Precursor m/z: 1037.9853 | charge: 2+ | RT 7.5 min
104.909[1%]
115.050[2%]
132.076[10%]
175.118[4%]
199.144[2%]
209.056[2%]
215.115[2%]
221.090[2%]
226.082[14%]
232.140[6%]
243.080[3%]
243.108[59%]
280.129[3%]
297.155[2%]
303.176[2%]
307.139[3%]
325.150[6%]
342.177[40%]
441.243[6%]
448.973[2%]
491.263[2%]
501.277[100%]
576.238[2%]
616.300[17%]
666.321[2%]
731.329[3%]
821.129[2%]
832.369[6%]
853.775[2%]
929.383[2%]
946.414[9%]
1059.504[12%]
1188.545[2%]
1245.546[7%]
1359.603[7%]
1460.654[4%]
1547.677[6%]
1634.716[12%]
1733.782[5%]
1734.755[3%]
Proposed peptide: NQVVSSTNGELNTDDPTAGR
Conf.: almost certain, 99%
Modified residues: none
Formula: C82H135N27O36
Mass error: -0.1 ppm
Intensity explained: 87%
Bond coverage: 16 of 19
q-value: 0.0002
Measured neutral mass: 2073.956 Da
Order taken from the database: N1-Q2, N8-G9, P16-T17
Annotation: y1 175.118 | y2 232.140 | y3 303.176 | y5 501.277 | y6 616.300 | y7 731.329 | y8 832.369 | y9 946.414 | y10 1059.504 | y11 1188.545 | y13 1359.603 | y14 1460.654 | y15 1547.677 | y16 1634.716 | y17 1733.782 | b2 243.108 | b3 342.177 | b4 441.243 | y9-NH3 929.383 | b2-NH3 226.082 | b3-NH3 325.150 | a2 215.115 | internal VV 199.144

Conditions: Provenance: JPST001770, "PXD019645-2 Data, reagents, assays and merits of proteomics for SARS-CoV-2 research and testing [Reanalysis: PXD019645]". Proteolysis: trypsin. MS/MS acquired on Orbitrap Fusion Lumos.